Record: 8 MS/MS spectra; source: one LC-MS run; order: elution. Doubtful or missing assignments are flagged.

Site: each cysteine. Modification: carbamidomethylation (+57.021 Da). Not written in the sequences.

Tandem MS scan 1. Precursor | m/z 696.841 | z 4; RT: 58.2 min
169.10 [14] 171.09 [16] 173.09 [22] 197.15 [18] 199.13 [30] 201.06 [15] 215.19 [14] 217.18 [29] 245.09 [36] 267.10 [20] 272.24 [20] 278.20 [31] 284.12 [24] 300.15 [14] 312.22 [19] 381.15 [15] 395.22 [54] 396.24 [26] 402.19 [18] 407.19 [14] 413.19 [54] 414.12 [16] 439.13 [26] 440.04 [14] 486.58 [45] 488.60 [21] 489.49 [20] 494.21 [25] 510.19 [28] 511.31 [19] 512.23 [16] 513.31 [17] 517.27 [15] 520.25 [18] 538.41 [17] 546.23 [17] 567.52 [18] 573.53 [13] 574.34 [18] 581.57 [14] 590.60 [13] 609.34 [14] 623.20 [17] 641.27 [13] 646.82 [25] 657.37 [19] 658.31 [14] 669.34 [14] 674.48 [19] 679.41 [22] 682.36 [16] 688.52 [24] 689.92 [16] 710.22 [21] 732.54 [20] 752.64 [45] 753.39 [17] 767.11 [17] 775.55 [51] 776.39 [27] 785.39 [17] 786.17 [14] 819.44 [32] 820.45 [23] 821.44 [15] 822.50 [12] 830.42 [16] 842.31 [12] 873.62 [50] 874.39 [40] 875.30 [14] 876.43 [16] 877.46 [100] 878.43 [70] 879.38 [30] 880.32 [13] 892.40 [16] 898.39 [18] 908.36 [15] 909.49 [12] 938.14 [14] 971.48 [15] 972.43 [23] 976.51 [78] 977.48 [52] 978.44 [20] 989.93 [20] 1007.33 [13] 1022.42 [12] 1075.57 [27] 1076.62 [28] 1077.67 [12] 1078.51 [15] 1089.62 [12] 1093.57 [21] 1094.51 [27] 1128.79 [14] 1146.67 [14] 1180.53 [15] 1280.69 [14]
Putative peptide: ESITVGWHEPVSN[+0.9840]GGSAVVGYHLEMK (good, 90%)
Elemental formula: C123H186N32O40S
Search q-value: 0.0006
Protein match: Titin (TTN, Q8WZ42)
Residues: 27611-27636
Identified fragments:
- y7+, 877.46
- y8+, 976.51
- y7+ iso1, 878.43
- b4-H2O+, 413.19
- y8+ iso1, 977.48
- y15++, 775.55
- y17++, 873.62
- y21+++, 752.64
- y23+++, 819.44
- y2+, 278.20
- b2-H2O+, 199.13
- b2+, 217.18
- y9+, 1075.57
- y6+, 820.45
- y13++, 674.48
- b3-H2O+, 312.22
- y5+, 657.37
- y4+ or b9++, 520.25
- b4-H2O+ iso1, 414.12
- y6+ iso1, 821.44
- y18++, 938.14
- y10+, 1146.67
- y3+, 407.19

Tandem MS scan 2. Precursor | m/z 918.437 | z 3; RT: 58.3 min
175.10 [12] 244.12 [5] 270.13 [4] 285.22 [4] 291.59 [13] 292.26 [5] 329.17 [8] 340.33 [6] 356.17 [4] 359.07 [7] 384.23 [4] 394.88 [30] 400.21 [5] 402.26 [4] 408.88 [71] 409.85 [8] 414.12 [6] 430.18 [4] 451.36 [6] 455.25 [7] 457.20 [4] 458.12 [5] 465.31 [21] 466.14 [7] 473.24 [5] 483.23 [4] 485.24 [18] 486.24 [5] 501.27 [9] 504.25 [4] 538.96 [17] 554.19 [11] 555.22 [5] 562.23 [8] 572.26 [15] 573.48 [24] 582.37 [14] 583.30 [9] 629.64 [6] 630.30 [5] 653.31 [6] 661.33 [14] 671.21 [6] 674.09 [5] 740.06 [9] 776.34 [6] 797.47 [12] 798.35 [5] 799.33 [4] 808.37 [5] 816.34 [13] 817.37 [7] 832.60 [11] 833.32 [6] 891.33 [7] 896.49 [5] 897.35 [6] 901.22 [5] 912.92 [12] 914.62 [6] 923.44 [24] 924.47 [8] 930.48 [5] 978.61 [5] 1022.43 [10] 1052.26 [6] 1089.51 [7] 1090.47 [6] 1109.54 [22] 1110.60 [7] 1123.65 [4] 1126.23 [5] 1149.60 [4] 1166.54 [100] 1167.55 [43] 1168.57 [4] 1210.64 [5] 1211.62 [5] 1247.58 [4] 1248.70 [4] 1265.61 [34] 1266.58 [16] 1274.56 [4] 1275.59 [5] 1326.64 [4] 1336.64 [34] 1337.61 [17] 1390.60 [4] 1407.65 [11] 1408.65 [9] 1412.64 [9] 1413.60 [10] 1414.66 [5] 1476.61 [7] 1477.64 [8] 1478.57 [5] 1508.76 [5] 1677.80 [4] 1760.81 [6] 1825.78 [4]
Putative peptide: RQEAPPHIFSISDN[+0.9840]AYQFM[+15.9949]LTDR (good, 90%)
Elemental formula: C121H181N33O39S
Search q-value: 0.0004
Identified fragments:
- b7++, 408.88
- b10-H2O++, 573.48
- b8++, 465.31
- b4+, 485.24
- b9++, 538.96
- b6-H2O+, 661.33
- b5+ or b10++, 582.37
- b7+, 816.34
- b5++, 291.59
- b14++, 797.47
- y1+, 175.10
- y15++, 912.92
- b13++, 740.06
- y12+, 1477.64
- b7+ iso1, 817.37
- y8+, 1089.51
- b18++, 1052.26
- b16++, 914.62
- b3+, 414.12
- b6++, 340.33
- b17++, 978.61
- y10+, 1275.59
- y4+, 504.25
- y14+, 1677.80
- y11+, 1390.60
- b2+, 285.22

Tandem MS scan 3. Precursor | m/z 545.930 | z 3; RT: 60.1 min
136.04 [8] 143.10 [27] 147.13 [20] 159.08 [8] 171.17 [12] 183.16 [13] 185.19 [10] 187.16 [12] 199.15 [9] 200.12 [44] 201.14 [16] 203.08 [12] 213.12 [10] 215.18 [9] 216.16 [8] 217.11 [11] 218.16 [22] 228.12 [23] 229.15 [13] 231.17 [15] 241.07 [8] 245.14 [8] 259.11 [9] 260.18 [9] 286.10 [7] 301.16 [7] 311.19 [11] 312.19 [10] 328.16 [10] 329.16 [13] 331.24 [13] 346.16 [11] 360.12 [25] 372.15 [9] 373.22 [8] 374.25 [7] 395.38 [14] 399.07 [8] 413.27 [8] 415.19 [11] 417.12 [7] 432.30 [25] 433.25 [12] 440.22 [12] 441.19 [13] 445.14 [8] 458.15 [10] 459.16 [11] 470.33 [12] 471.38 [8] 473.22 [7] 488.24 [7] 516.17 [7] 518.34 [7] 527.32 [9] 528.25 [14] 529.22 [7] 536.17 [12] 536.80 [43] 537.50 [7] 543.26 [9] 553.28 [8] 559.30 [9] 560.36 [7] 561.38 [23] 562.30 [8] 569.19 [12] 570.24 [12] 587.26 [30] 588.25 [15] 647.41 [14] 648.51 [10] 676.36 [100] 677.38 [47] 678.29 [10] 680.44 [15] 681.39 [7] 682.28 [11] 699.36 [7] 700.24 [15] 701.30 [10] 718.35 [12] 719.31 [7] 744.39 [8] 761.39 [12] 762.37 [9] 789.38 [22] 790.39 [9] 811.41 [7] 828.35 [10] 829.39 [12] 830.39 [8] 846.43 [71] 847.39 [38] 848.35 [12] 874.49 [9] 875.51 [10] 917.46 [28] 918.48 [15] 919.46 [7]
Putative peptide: N[+0.9840]LTEEMAGLDETIAK (speculative, 30%)
Identified fragments:
- y6+, 676.36
- y8+, 846.43
- y6+ iso1, 677.38
- y2-H2O+, 200.12
- y9+, 917.46
- y4+, 432.30
- y5+, 561.38
- y2+, 218.16
- y7+, 789.38
- y1+, 147.13
- y9+ iso1, 918.48
- y7++, 395.38
- b4-H2O+, 441.19
- y3+, 331.24
- b5-H2O+, 570.24
- b8-H2O+ or y8-NH3+, 829.39
- b4+ or y9++, 459.16
- y5+ iso1, 562.30
- b6+, 719.31

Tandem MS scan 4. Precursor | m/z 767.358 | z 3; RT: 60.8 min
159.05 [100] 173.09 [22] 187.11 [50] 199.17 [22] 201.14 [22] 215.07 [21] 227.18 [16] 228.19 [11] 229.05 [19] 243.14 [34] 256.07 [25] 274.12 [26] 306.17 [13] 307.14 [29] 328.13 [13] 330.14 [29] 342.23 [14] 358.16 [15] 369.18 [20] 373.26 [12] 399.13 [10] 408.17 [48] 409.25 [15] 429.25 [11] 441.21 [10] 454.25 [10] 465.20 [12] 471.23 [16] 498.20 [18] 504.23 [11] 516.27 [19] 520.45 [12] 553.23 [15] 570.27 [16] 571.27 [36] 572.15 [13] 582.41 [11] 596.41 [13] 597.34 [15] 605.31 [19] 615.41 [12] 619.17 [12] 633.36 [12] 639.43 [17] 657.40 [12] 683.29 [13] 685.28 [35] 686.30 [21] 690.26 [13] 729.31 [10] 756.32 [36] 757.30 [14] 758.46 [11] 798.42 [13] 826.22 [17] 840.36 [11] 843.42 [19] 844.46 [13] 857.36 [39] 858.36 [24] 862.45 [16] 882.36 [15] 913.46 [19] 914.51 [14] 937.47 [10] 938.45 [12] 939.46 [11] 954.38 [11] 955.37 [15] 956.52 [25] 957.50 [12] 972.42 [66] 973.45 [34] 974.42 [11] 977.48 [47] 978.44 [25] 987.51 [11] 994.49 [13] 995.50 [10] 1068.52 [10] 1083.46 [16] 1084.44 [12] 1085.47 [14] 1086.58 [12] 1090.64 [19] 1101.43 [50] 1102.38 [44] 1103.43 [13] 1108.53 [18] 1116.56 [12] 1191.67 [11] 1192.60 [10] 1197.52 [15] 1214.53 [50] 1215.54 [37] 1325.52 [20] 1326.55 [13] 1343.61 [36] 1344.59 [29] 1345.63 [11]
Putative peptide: SVSLEVNN[+0.9840]LELEDTANYTCK (fair, 65%) / SVSLEVN[+0.9840]NLELEDTANYTCK (speculative, 25%)
Too few site-determining ions to place the modification firmly.
Protein match: Titin (TTN, Q8WZ42)
Residues: 6218-6237
Identified fragments (top candidate):
- a2+, 159.05
- y8+, 972.42
- y9+, 1101.43
- b2+, 187.11
- y10+, 1214.53
- y3+, 408.17
- y9+ iso1, 1102.38
- y7+, 857.36
- y10+ iso1, 1215.54
- y6+, 756.32
- y4+, 571.27
- y11+, 1343.61
- y5+, 685.28
- y8+ iso1, 973.45
- y2+, 307.14
- y11+ iso1, 1344.59
- b3+, 274.12
- y7+ iso1, 858.36
- b4-H2O+, 369.18
- b5+, 516.27
- y14++, 843.42
- b5-H2O+, 498.20
- y9-H2O+, 1083.46
- y4-H2O+, 553.23
- y8-NH3+, 955.37
- y3+ iso1, 409.25
- b6-H2O+, 597.34
- y6+ iso1, 757.30
- y4+ iso1, 572.15
- b6+, 615.41
- y7-NH3+, 840.36
- y8-H2O+, 954.38
- b10-H2O+ or b19-H2O++, 1068.52
- b7+ or y12++, 729.31

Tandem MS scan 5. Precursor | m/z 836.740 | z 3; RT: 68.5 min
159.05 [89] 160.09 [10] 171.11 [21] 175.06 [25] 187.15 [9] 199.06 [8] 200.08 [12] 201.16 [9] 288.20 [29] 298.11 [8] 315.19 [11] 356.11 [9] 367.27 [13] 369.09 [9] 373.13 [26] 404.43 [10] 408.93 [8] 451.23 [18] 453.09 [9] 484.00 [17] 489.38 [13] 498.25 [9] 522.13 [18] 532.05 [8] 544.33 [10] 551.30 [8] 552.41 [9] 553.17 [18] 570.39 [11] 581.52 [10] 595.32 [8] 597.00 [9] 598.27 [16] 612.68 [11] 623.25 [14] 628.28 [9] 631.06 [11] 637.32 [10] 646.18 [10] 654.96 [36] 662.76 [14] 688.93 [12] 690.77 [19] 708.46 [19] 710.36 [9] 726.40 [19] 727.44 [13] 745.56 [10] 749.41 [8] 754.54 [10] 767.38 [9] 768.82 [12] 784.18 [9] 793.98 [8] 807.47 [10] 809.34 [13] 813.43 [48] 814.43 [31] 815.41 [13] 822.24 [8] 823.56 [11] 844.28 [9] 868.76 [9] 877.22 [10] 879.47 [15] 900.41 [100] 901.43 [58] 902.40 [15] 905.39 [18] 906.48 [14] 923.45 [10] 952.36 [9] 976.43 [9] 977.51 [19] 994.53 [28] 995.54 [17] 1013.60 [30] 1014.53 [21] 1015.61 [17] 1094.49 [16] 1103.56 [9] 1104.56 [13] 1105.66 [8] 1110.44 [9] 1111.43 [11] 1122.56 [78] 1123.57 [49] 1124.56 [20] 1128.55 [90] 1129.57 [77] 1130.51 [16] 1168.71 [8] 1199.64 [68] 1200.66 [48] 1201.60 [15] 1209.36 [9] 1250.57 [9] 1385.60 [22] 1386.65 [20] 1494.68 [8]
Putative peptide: AVTLHDQGTAQWADLSSQFYLR picked at isotope +1 (tentative, 45%) / AVTLHDQGTAQWADLSSQ[+0.9840]FYLR (speculative, 20%) / AVTLHDQGTAQ[+0.9840]WADLSSQFYLR (speculative, 15%)
Identified fragments (top candidate):
- y7+, 900.41
- y9+, 1128.55
- imm W, 159.05
- b11+, 1122.56
- y9+ iso1, 1129.57
- y10+, 1199.64
- y7+ iso1, 901.43
- b11+ iso1, 1123.57
- y10+ iso1, 1200.66
- y6+, 813.43
- b12++, 654.96
- y6+ iso1, 814.43
- y8+, 1013.60
- y2+, 288.20
- b10+, 994.53
- y1+, 175.06
- y11+, 1385.60
- y8+ iso1, 1014.53
- b2+, 171.11
- y11+ iso1, 1386.65
- y5+, 726.40
- b10-NH3+, 977.51
- y3+, 451.23
- y4+, 598.27
- b4-H2O+, 367.27
- b11-H2O+, 1104.56
- b9+, 923.45
- b6+, 637.32
- b11-H2O+ iso1, 1105.66
- b14+, 1494.68

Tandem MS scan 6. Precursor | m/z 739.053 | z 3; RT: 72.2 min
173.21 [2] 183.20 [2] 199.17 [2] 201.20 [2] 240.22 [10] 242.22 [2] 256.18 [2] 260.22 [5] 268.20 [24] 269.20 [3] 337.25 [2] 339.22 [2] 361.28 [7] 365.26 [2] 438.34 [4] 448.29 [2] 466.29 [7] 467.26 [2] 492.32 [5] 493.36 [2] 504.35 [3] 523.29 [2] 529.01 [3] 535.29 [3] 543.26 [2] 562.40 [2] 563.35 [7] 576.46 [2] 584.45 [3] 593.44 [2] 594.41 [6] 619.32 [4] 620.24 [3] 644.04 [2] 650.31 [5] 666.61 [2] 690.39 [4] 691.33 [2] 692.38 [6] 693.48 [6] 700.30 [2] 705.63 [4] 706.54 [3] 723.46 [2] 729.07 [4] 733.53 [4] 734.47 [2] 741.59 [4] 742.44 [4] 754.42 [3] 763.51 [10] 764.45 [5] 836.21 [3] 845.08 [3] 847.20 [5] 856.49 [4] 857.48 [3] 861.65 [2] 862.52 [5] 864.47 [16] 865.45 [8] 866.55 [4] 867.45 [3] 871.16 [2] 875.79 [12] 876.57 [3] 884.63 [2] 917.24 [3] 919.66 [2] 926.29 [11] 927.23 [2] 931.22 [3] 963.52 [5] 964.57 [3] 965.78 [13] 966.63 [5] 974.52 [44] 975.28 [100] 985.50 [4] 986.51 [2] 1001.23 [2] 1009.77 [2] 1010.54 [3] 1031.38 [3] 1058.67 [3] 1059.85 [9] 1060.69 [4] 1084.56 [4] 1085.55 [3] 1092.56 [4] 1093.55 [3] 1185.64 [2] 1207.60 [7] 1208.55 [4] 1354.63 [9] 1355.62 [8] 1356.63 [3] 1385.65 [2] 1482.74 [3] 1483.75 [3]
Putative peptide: PGIPTGPIKFDEVTAEAMTLK (good, 90%)
Elemental formula: C100H163N23O31S
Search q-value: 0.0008
Protein match: Titin (TTN, Q8WZ42)
Residues: 21003-21023
Identified fragments:
- y18++, 974.52
- b3+, 268.20
- y8+, 864.47
- y18-H2O++, 965.78
- y16++, 875.79
- y17++, 926.29
- a3+, 240.22
- y7+, 763.51
- y12+, 1354.63
- y20++, 1059.85
- y8+ iso1, 865.45
- y12+ iso1, 1355.62
- b5+, 466.29
- y11+, 1207.60
- y3+, 361.28
- y5+, 563.35
- y6+, 692.38
- y9+, 963.52
- b17++, 862.52
- y7+ iso1, 764.45
- y2+, 260.22
- y4+, 492.32
- y10+, 1092.56
- y11+ iso1, 1208.55
- y13+, 1482.74
- y9+ iso1, 964.57
- y10+ iso1, 1093.55
- y13+ iso1, 1483.75
- b6+, 523.29
- b5-H2O+, 448.29
- b9+, 861.65
- y2-H2O+, 242.22
- b11++, 562.40
- b4+, 365.26
- b5+ iso1, 467.26

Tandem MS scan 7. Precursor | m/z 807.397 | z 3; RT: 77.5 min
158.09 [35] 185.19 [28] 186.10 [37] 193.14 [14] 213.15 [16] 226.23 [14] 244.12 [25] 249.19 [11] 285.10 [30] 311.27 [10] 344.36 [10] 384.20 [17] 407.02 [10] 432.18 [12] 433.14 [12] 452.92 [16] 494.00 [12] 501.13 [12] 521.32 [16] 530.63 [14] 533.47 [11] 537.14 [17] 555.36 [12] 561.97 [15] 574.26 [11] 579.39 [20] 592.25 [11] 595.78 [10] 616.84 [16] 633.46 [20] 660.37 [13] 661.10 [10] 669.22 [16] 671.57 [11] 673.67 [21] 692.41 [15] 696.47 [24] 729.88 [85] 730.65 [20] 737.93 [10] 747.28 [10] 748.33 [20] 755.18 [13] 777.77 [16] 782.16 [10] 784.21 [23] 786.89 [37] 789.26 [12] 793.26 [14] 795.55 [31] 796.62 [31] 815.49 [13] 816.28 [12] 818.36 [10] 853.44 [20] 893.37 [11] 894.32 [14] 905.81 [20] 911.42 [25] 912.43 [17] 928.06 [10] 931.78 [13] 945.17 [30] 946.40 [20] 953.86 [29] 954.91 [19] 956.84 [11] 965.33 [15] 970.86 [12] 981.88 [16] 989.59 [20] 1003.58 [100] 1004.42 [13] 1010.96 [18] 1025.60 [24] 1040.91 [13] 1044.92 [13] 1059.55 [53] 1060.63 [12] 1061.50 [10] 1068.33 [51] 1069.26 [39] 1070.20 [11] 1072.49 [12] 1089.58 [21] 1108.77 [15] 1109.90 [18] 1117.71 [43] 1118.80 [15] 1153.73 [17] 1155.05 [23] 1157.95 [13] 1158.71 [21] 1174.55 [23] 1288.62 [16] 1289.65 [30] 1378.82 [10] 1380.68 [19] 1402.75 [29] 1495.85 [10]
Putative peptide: NAVNDAGFHLNNQLYDIITMR picked at isotope +1 (fair, 70%) / NAVN[+0.9840]DAGFHLNNQLYDIITMR (speculative, 10%)
A deamidated peptide is hard to tell from a heavier isotope of the unmodified one.
Identified fragments (top candidate):
- y18++, 1068.33
- y19++, 1117.71
- b2+, 186.10
- a2+, 158.09
- b3+, 285.10
- y7+, 911.42
- y6+, 748.33
- y5+, 633.46
- y11+, 1380.68
- y17++, 1010.96
- y7+ iso1, 912.43
- b16++ or y7-NH3+, 894.32
- b14++, 755.18
- b8+, 789.26
- y12++, 747.28
- y3+, 407.02

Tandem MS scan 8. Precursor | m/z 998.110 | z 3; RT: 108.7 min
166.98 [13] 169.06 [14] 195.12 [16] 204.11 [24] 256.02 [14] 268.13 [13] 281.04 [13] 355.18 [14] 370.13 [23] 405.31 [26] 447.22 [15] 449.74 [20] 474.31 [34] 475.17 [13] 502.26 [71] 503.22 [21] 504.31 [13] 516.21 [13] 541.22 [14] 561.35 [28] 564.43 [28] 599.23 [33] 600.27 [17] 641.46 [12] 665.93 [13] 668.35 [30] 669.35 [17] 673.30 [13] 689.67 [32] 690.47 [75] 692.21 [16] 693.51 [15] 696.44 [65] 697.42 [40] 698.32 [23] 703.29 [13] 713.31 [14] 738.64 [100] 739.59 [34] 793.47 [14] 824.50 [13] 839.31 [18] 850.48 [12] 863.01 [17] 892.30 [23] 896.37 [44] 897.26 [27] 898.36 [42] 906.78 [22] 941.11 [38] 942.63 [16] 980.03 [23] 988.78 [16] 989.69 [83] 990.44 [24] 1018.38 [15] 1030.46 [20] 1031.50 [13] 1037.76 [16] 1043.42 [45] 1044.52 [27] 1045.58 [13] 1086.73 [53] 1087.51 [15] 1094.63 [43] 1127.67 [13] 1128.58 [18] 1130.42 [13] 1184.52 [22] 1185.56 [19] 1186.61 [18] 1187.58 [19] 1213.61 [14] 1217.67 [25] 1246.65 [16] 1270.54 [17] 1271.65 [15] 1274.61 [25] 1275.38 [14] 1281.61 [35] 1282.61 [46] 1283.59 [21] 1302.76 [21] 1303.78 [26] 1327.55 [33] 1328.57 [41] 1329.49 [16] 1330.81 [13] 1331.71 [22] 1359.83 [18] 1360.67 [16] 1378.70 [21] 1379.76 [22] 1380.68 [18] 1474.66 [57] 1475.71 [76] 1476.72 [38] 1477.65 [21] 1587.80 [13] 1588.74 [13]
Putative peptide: EGSGGGGGMDDIFSHIFGGGLFGFMGNQSR picked at isotope +1 (tentative, 60%)
Identified fragments:
- b7+, 502.26
- y14+, 1474.66
- y9+, 1043.42
- y8+, 896.37
- y13+, 1327.55
- y5+, 561.35
- y8+ iso1, 897.26
- y9+ iso1, 1044.52
- y18++, 980.03
- a11+, 892.30
- b5-H2O+, 370.13
- y27+++ or y17++, 906.78
- y25++, 1302.76
- b7+ iso1, 503.22
- y7+, 839.31
- y27++, 1359.83
- y12+, 1270.54
- y16++, 863.01
- y6+, 692.21
- y12+ iso1, 1271.65
- b2-H2O+, 169.06
- b3-H2O+, 256.02
- y11+, 1213.61
- b8-H2O+, 541.22
- y15+, 1587.80
- y15+ iso1, 1588.74

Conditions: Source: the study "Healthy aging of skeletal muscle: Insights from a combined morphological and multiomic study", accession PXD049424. Sample origin: Homo sapiens. Sample conditions: material: skeletal muscle biopsy; clinical group: healthy (no neuromuscular disorder); extract: whole tissue protein lysate, tryptic digest. Proteolysis: trypsin. MS/MS on Orbitrap Fusion Lumos, fragmentation by HCD. Fragment masses are of low resolution, good to about 0.5 m/z.